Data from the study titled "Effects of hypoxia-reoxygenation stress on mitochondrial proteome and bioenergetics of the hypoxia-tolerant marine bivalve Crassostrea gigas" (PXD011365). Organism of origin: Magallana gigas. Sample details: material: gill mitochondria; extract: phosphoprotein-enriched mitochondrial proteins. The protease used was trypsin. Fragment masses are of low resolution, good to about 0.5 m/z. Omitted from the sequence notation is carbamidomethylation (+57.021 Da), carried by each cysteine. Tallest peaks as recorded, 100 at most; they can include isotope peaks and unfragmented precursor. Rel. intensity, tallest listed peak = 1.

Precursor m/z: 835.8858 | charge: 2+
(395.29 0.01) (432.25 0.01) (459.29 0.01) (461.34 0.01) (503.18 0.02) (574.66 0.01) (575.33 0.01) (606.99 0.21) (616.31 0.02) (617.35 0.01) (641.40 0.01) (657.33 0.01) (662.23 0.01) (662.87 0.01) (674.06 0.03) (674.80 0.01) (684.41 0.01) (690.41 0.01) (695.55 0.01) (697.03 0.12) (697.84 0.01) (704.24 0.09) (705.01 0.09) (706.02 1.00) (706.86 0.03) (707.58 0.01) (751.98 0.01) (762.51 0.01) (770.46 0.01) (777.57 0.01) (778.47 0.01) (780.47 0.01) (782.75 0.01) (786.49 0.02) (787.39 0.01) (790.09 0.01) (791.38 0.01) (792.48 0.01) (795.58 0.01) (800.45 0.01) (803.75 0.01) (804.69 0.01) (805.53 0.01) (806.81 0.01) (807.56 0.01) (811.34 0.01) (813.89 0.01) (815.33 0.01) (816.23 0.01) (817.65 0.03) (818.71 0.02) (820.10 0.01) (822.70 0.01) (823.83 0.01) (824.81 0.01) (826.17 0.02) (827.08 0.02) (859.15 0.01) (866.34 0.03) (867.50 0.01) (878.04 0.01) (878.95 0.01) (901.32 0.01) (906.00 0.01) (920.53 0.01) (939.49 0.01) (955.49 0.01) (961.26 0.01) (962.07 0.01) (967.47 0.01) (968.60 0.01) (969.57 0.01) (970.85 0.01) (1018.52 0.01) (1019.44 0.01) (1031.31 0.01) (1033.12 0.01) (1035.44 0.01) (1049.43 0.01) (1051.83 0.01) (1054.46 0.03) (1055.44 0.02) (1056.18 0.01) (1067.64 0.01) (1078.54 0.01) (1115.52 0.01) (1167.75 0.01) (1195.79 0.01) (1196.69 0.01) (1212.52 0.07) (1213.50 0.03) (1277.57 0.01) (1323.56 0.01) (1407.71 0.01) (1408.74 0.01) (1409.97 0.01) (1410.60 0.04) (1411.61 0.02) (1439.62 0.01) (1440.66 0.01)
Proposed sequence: FIPTPCNAEM(ox)VYGR (0.60)
Precursor neutral mass: 1669.757 Da
Fragment matches: 1212.52 y10; 606.99 y10^2; 1410.60 y12; 706.02 y12^2; 697.03 y12-18^2; 827.08 precursor-18^2; 1213.50 y10 iso1